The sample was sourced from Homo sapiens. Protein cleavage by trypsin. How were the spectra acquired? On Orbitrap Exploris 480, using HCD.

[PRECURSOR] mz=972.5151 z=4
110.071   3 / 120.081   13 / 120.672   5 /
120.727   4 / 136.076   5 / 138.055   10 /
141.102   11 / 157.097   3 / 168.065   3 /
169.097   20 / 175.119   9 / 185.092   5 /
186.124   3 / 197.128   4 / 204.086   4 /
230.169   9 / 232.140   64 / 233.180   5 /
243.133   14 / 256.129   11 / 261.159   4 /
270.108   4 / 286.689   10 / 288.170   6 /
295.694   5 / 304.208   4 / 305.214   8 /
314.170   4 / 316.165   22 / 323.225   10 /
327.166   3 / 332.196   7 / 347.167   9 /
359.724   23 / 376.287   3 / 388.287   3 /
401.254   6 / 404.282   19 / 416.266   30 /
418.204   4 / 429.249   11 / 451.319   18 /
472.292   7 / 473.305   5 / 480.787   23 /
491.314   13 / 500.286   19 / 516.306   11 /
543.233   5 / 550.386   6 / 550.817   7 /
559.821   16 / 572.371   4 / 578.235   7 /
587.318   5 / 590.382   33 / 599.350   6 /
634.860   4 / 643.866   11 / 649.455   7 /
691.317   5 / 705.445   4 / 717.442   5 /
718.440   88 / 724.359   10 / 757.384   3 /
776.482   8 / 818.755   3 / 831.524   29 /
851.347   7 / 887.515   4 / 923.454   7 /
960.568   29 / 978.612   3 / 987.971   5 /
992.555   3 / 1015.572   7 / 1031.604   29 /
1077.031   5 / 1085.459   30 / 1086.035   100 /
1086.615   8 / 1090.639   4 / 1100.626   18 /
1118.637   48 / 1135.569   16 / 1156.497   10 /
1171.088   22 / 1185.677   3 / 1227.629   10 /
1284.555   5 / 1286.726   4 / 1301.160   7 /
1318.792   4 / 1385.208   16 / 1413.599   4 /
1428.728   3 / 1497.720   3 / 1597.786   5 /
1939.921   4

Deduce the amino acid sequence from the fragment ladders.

The precursor at m/z 972.5151, charge 4+, has a neutral mass of 3886.031 Da.

Starting from water plus a proton (19.018), the y series reads from the C-terminus:
y1 175.119: +156.101 = R
y2 232.140: +57.021 = G
y3 347.167: +115.027 = perhaps D
y4 418.204: +71.037 = A
y5 578.235: +160.031 = C(+57.02)
y6 691.317: +113.082 = L/I
y7 851.347: +160.030 = C(+57.02)
y9 1085.459: +234.112 = a mass that would fit A + Y, or F + S, or H + P
y10 1156.497: +71.038 = A
y11 1284.555: +128.058 = Q
y12 1413.599: +129.044 = E
From the final y ion to the full peptide (MH+): 2473.44 = residues left unassigned

Starting from a proton (1.007), the b series reads from the N-terminus:
b1 404.282: +403.275 = V with the terminal +304.21
b2 491.314: +87.032 = S
b3 590.382: +99.068 = V
b4 718.440: +128.058 = Q
b5 831.524: +113.084 = L/I
b6 960.568: +129.044 = E
b7 1031.604: +71.036 = A
b8 1118.637: +87.033 = S
b10 1286.726: +168.089 = a mass that would fit A + P

Across the two ladders, b 1286.726 to the complement of y 1413.599: 1187.72 = residues left unassigned

The steps fix [+304.2071]-VSVQLEAS{168.089}{1187.72}EQA{234.112}C[+57.0215]LC[+57.0215]A{115.027}GR, where a mass stands for residues that they leave open. Mass does not tell L from I, so L stands for either.

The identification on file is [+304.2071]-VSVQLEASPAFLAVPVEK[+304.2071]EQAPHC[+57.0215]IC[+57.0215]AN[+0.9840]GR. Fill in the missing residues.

168.089 = PA (calculated 168.090)
1187.72 = FLAVPVEK[+304.2071] (calculated 1187.724)
234.112 = PH (calculated 234.112)
115.027 = N[+0.9840] (calculated 115.027)
Calculated mass 3886.037 Da; observed 3886.031 Da.

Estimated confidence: 99%
Peak assignments: 175.12 -> y1+; 232.14 -> y2+; 347.17 -> y3+; 418.20 -> y4+; 578.24 -> y5+; 691.32 -> y6+; 851.35 -> y7+; 1085.46 -> y9+; 543.23 -> y9++; 1156.50 -> y10+; 1284.56 -> y11+; 1413.60 -> y12+; 923.45 -> y13++; 987.97 -> y14++; 1086.04 -> y16++; 724.36 -> y16+++; 1135.57 -> y17++; 757.38 -> y17+++; 1171.09 -> y18++; 1227.63 -> y19++; 818.76 -> y19+++; 1301.16 -> y20++; 1385.21 -> y22++; 1428.73 -> y23++; 404.28 -> b1+; 491.31 -> b2+; 590.38 -> b3+; 718.44 -> b4+; 831.52 -> b5+; 960.57 -> b6+; 1031.60 -> b7+; 1118.64 -> b8+; 1286.73 -> b10+; 1077.03 -> y16-H2O++; 473.31 -> b2-H2O+; 572.37 -> b3-H2O+; 1100.63 -> b8-H2O+; 376.29 -> a1+; 1090.64 -> a8+; 141.10 -> PA-CO internal; 157.10 -> SP-CO internal; 169.10 -> PA internal; 185.09 -> SP internal; 197.13 -> VP internal; 243.13 -> LE internal; 256.13 -> ASP internal; 261.16 -> FL internal; 314.17 -> LEA internal; 316.17 -> PAF internal; 327.17 -> ASPA internal; 332.20 -> AFL internal; 429.25 -> PAFL internal; 500.29 -> PAFLA internal; 599.35 -> PAFLAV internal; 887.52 -> PVEK[+304.2071]E internal; 1015.57 -> PVEK[+304.2071]EQ internal; 110.07 -> immonium H; 120.08 -> immonium F; 305.21 -> tag ion